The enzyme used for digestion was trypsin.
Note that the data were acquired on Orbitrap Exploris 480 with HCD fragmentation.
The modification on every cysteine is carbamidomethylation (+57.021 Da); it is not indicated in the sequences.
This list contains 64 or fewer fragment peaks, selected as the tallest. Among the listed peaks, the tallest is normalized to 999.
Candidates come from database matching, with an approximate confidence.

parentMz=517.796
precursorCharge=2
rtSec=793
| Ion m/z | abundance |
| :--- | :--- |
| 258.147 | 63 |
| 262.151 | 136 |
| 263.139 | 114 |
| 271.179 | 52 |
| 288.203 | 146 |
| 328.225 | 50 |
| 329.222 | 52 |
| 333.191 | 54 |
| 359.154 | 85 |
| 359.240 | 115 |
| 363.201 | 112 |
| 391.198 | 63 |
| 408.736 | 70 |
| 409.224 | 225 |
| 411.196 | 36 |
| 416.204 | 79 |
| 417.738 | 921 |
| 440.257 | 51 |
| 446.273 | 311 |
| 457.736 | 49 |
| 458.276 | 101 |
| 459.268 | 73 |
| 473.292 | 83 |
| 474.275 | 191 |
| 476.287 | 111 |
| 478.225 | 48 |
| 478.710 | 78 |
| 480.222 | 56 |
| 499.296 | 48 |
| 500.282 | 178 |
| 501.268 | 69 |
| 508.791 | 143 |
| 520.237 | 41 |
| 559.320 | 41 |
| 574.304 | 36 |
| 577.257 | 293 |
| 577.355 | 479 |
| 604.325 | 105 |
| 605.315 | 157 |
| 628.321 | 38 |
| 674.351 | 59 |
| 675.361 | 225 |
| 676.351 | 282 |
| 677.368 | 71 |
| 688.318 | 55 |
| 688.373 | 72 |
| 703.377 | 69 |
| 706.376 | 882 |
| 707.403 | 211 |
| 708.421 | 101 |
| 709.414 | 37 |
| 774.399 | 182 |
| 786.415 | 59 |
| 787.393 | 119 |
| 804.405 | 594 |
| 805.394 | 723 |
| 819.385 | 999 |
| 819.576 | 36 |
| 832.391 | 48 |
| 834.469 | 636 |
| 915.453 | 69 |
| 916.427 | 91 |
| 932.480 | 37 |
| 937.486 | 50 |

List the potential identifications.
1. SLKETLTSR (very high)

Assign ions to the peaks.
262.15 [y2 +SR], 363.20 [y3 +T], 476.29 [y4 +L], 706.38 [y6 +ET], 834.47 [y7 +K], 417.74 [y7(2+)], 474.28 [y8(2+) +L], 329.22 [b3 +SLK], 458.28 [y4-H2O], 559.32 [y5-H2O], 688.37 [y6-H2O], 408.74 [y7-H2O(2+)], 409.22 [y7-NH3(2+)], 440.26 [b4-H2O], 508.79 [prec-H2O(2+)]
Probably co-isolated: TQEAMNAIR, 2+, precursor 517.26. Ions: 288.20 [y2], 359.24 [y3], 604.33 [y5], 675.36 [y6], 804.41 [y7]